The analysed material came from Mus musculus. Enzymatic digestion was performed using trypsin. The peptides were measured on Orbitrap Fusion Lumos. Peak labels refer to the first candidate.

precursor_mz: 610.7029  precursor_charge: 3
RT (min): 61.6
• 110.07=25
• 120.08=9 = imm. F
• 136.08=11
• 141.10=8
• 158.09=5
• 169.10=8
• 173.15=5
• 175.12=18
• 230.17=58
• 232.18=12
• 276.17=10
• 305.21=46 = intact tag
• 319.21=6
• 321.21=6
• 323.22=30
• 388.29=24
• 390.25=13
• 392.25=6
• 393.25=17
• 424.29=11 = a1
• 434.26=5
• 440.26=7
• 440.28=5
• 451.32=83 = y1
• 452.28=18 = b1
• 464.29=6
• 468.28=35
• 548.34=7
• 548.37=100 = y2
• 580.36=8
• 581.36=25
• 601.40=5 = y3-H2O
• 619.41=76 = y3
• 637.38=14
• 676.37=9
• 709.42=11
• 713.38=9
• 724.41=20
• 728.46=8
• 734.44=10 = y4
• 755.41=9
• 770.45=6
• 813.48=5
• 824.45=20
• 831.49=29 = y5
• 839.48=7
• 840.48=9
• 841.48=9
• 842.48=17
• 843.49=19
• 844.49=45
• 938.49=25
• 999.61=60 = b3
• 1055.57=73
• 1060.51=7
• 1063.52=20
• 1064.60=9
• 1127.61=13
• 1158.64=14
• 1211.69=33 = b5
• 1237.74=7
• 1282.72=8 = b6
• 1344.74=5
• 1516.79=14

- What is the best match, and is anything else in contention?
  [TMTpro]-FK[TMTpro]DPN[Deamidated]APK[TMTpro]
Confidence: almost certain

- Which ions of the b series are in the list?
  b1, b3, b5 and b6.

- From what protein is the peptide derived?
  High mobility group protein B1 (Hmgb1, P63158), residues 89 to 96; it is shared, with other genes numbering 1.